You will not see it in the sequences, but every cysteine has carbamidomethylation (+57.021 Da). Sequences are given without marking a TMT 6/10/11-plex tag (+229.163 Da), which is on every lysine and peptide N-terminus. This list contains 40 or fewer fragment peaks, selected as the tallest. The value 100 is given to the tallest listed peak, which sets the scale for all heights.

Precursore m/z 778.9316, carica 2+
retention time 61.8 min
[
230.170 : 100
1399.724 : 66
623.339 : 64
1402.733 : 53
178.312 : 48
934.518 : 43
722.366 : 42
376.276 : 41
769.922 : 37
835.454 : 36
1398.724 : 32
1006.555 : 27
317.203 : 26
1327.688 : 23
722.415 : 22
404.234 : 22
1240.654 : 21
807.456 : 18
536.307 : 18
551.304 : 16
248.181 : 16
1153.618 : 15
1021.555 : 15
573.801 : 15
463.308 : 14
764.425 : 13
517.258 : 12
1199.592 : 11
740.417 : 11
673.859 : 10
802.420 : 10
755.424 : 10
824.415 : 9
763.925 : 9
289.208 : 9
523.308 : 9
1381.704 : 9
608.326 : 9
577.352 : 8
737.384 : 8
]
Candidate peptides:
#1 SSFGNIVSCK (firm)
PTMs: only the fixed ones; Error: +3.4 ppm; Explained intensity: 61%; Bond coverage: 9 of 9; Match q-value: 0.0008; Protein match: Polyadenylate-binding protein 2 (PAB2, P42731); Measured neutral mass: 1555.849 Da; Order not shown by the fragments: none
Fragment matches: 376.28: y1; 536.31: y2; 623.34: y3; 722.42: y4; 1006.56: y7; 1153.62: y8; 1240.65: y9; 317.20: b1; 404.23: b2; 551.30: b3; 608.33: b4; 722.37: b5; 835.45: b6; 934.52: b7; 1021.56: b8; 289.21: a1; 523.31: a3; 807.46: a6; 769.92: parent-18^2; 230.17: intact tag

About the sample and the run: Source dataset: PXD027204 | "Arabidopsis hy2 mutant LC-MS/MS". Species sampled: Arabidopsis thaliana. Sample details: strain: Col-4; material: seedlings; genotype: wild type; medium: half-strength Murashige and Skoog, 1% sucrose, agar; fraction: 5. The peptides result from digestion with trypsin. The mass spectrometer used was Orbitrap Fusion Lumos, with HCD as the fragmentation method.